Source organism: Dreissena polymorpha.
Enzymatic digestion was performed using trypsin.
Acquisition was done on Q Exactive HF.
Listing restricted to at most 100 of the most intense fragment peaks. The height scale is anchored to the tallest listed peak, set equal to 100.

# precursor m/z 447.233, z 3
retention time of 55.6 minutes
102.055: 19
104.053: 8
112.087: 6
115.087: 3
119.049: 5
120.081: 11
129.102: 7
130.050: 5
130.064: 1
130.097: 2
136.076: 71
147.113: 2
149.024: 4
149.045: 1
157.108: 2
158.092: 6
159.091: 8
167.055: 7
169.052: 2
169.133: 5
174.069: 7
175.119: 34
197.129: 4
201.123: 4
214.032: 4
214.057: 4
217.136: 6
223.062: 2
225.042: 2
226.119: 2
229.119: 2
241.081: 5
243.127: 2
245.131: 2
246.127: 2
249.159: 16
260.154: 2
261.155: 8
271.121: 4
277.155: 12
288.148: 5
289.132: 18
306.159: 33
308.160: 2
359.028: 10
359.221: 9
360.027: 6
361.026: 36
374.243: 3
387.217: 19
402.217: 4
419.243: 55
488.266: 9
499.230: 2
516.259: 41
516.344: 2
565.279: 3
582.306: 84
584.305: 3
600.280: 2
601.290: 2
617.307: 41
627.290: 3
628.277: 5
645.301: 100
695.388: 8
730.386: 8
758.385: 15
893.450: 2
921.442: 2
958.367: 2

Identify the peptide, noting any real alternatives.
RMVEEIYLMR
Match probability: 99%

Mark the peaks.
- immonium E, 102.055
- immonium M, 104.053
- immonium R-17, 112.087
- immonium Y, 136.076
- y1-18, 157.108
- y1-17, 158.092
- y1, 175.119
- int(VE-28), 201.123
- int(LM-28), 217.136
- int(VE), 229.119
- int(LM), 245.131
- int(IY-28), 249.159
- a2, 260.154
- b2-17, 271.121
- int(IY), 277.155
- b2, 288.148
- y2-17, 289.132
- y2, 306.159
- a3, 359.221
- b3, 387.217
- y3-17, 402.217
- y3, 419.243
- a4, 488.266
- b4-17, 499.230
- b4, 516.259
- y4-17, 565.279
- y4, 582.306
- a5, 617.307
- b5-18, 627.290
- b5-17, 628.277
- b5, 645.301
- y5, 695.388
- a6, 730.386
- b6, 758.385
- a7, 893.450
- b7, 921.442